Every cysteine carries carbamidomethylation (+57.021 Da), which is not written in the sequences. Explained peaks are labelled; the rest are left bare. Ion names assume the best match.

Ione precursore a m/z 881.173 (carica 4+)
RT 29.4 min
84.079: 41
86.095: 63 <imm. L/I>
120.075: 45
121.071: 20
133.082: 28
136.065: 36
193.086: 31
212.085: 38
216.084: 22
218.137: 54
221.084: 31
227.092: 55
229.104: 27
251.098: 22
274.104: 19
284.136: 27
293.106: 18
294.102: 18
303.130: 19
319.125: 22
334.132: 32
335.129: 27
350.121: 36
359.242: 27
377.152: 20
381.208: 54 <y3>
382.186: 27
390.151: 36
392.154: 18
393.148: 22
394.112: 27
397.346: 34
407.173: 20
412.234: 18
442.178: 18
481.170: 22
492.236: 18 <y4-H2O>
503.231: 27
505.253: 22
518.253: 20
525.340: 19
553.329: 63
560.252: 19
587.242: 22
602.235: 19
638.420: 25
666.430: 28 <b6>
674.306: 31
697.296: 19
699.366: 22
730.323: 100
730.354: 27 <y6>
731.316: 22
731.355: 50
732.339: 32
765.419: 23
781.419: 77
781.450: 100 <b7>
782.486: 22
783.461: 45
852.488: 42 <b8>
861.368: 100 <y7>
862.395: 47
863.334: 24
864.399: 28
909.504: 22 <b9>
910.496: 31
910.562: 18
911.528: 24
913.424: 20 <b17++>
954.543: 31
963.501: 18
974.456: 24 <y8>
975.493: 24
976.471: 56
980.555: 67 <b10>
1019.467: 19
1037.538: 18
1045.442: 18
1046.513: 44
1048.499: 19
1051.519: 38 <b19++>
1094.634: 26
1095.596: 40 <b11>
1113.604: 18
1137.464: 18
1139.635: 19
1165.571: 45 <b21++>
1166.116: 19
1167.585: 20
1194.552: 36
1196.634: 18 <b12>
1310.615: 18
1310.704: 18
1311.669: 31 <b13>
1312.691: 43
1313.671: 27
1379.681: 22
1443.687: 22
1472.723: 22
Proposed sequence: RPSVLLDAGAN[Deamidated]TDCKPEYLIDFALMGYEYAK
Assignment confidence: near certain
Mods: deamidation on N11; Formula: C158H241N37O50S2; Calculated monoisotopic mass: 3520.6894 Da; Matched intensity: 24%; Bond coverage: 15 of 30; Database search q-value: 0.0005; Protein's organism: Helicobacter pylori; Stretches of unproven order: R1-L6, C14-E17, Y18-L19, I20-D21, F22-A23, G26-E28, Y29-K31

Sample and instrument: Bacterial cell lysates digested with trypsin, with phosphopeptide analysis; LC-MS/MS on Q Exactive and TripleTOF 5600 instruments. Experimental condition: organism: Helicobacter pylori. Proteins were proteolysed with trypsin.